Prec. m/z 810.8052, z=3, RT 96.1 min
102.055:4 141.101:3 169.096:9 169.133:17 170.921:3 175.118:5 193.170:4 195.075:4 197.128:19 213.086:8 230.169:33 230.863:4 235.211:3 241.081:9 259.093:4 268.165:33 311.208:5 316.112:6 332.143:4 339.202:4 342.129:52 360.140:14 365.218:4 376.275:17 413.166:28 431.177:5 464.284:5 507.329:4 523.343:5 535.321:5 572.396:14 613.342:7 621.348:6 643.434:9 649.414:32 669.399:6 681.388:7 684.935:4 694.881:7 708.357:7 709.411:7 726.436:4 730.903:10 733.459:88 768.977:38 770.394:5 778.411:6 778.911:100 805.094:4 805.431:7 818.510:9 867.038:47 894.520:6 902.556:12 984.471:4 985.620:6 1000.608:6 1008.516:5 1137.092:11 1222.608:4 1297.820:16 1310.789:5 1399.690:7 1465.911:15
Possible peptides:
1) (+42.01)-SETAPVAPVAPAPAEK(+229.16)APVK(+229.16) | confident, 99%
PTMs: acetylation on the N-terminus, a TMT 6/10/11-plex tag on K16 and a TMT 6/10/11-plex tag on K20
Formula: C105[13C]8H186N24[15N]2O32
Calculated mass: 2429.3936 Da
Precursor mass error: +0.1 ppm
Intensity explained: 67%
Backbone bonds with an ion: 13 of 19
Protein match: H15 domain-containing protein (H1-3, A0ABI7Y5R8)
Peaks accounted for: 376.275 = y1 +K(+229.16), 572.396 = y3 +PV, 643.434 = y4 +A, 1297.820 = y8, 649.414 = y8^2+, 684.935 = y9^2+ +A, 1465.911 = y10 +P, 733.459 = y10^2+, 768.977 = y11^2+ +A, 818.510 = y12^2+ +V, 867.038 = y13^2+ +P, 902.556 = y14^2+ +A, 1000.608 = y16^2+ +PV, 259.093 = b2 +(+42.01)-SE, 360.140 = b3 +T, 431.177 = b4 +A, 241.081 = b2-H2O, 342.129 = b3-H2O, 413.166 = b4-H2O, 102.055 = a1, 332.143 = a3, 141.101 = int(AP-CO), 169.096 = int(AP), 169.133 = int(PV-CO), 197.128 = int(PV), 268.165 = int(APV), 339.202 = int(APVA), 365.218 = int(PVAP), 464.284 = int(PVAPV), 535.321 = int(PVAPVA), 726.436 = int(PAEK(+229.16)A), 230.169 = intact tag

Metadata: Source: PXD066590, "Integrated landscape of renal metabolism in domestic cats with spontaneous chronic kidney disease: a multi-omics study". Origin (species): Felis catus. Recorded for this sample: material: kidney cortex. Cleavage enzyme: trypsin. Measured on Orbitrap Fusion Lumos.